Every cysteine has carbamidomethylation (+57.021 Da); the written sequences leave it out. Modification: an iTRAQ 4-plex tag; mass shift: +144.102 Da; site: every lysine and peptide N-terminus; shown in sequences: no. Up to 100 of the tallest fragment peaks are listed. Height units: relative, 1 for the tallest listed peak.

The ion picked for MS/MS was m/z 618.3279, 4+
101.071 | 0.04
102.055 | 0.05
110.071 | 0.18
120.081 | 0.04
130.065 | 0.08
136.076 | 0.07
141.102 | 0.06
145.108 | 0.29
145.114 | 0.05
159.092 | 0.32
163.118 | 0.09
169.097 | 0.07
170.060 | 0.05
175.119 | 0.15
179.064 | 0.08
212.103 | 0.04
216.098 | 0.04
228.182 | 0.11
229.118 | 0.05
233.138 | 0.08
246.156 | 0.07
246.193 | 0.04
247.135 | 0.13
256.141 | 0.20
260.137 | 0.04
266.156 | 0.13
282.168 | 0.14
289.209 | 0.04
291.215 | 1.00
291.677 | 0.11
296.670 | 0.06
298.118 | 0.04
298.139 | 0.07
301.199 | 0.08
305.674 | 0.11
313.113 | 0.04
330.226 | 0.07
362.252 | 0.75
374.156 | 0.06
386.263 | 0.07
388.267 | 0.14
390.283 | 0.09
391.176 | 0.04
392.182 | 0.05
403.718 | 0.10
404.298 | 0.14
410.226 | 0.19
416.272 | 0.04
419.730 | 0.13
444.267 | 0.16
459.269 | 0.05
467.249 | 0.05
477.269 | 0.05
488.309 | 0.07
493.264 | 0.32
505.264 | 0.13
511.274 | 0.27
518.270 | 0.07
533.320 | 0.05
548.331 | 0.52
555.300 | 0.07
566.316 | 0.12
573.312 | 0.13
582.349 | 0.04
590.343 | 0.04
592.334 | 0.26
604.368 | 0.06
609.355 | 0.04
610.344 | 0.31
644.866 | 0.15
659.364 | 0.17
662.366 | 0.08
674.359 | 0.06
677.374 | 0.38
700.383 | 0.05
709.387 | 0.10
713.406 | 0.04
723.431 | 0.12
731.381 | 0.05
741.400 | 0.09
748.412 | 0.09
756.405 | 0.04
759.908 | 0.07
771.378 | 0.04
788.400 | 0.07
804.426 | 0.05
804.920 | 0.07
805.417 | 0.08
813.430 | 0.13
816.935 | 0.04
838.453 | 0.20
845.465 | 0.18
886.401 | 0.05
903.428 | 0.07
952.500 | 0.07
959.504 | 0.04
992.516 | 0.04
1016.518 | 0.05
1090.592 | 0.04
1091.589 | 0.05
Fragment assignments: y1 291.215, y2 362.252, y3 548.331, y4 677.374, y5 748.412, y6 845.465, y7 959.504, y9^2+ 644.866, y10^2+ 709.387, y11^2+ 759.908, y12^2+ 816.935, b1 282.168, b2 410.226, b3 511.274, b3^2+ 256.141, b4 610.344, b4^2+ 305.674, b5 723.431, b6 838.453, b6^2+ 419.730, b7 952.500, b11^2+ 756.405, b12^2+ 813.430, y3-NH3^2+ 266.156, y4-H2O 659.364, y5-NH3 731.381, y10-H2O^2+ 700.383, b3-H2O 493.264, b3-H2O^2+ 247.135, b4-H2O 592.334, b4-H2O^2+ 296.670, b8-H2O^2+ 518.270, b12-H2O^2+ 804.426, b12-NH3^2+ 804.920, a4 582.349, PA-CO internal 141.102, PA internal 169.097, NP internal 212.103, NT internal 216.098, LD internal 229.118, PAE internal 298.139, GK internal 330.226, GKN internal 444.267, EGK internal 459.269, EGKN internal 573.312, imm. Q 101.071, imm. E 102.055, imm. H 110.071, imm. W 159.092, cleaved tag 145.108, b12-NH3^2+ isotope 805.417
Assignment: HQTVLDNTEGKNPAEWAK
Est. probability: 0.99
Close rivals: none
PTMs: only the fixed ones
Theoretical neutral mass: 2469.2978 Da
Precursor error: -6.2 ppm
Share of listed intensity explained: 71%
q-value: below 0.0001
Measured neutral mass: 2469.282 Da
Order not fixed by the main ion series: G10-K11

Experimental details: Sample origin: Mus musculus. The sample: material: sperm; itraq mix: Cmtm4 knockout and wild type. Digestion enzyme: trypsin. Which instrument? Q Exactive.